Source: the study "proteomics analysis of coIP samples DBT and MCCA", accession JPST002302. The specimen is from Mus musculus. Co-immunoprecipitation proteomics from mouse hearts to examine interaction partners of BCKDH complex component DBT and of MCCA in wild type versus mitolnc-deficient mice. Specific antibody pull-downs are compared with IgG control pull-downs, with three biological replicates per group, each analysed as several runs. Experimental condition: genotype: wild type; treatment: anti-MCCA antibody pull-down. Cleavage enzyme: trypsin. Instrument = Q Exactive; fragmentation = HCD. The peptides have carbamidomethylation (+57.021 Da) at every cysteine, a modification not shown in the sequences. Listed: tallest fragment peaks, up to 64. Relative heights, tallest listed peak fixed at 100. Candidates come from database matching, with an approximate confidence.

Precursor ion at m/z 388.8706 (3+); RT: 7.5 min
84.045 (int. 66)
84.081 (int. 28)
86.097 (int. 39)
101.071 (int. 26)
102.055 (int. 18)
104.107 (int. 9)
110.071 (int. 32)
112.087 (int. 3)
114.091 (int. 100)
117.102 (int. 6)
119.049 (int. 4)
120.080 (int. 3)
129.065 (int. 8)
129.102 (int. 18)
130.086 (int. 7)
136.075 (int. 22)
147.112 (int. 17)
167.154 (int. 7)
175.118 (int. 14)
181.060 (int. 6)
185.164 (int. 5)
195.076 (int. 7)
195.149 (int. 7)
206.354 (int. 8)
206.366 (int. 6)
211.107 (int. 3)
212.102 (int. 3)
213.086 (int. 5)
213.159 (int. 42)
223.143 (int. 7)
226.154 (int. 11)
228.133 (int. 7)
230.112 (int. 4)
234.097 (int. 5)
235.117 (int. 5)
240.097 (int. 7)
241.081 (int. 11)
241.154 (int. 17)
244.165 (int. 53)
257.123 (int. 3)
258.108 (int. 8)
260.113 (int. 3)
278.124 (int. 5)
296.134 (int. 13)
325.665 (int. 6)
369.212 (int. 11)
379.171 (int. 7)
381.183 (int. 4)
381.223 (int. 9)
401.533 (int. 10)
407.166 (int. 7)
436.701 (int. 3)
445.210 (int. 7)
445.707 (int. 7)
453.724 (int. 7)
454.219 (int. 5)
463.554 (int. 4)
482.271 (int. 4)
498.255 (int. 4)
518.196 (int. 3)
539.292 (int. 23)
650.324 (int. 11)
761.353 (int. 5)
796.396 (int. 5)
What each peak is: 147.112 is y1 +K | 244.165 is y2 +P | 381.223 is y3 +H | 482.271 is y4 +T | 539.292 is y5 +G | 796.396 is y7 +EQ | 241.154 is b2 +[Acetyl]-VV | 369.212 is b3 +Q | 498.255 is b4 +E | 129.102 is y1-18 | 130.086 is y1-17 | 226.154 is y2-18 | 650.324 is y6-17 | 325.665 is y6-17(2+) | 453.724 is y8-18(2+) | 454.219 is y8-17(2+) | 223.143 is b2-18 | 114.091 is a1 | 213.159 is a2 | 228.133 is int VQ | 230.112 is int QE-28 | 235.117 is int HP | 240.097 is int QE-18 | 258.108 is int QE | 278.124 is int GTH-18 | 296.134 is int GTH | 84.045 is imm E-18 | 84.081 is imm K-17 | 101.071 is imm Q | 102.055 is imm E | 110.071 is imm H
Rank 1: [Acetyl]-VVQEQGTHPK (high)
Modified residues: acetylation on the N-terminus | Molecular formula: C50H81N15O17 | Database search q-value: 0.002 | Species: Mus musculus | Neutral mass: 1163.590 Da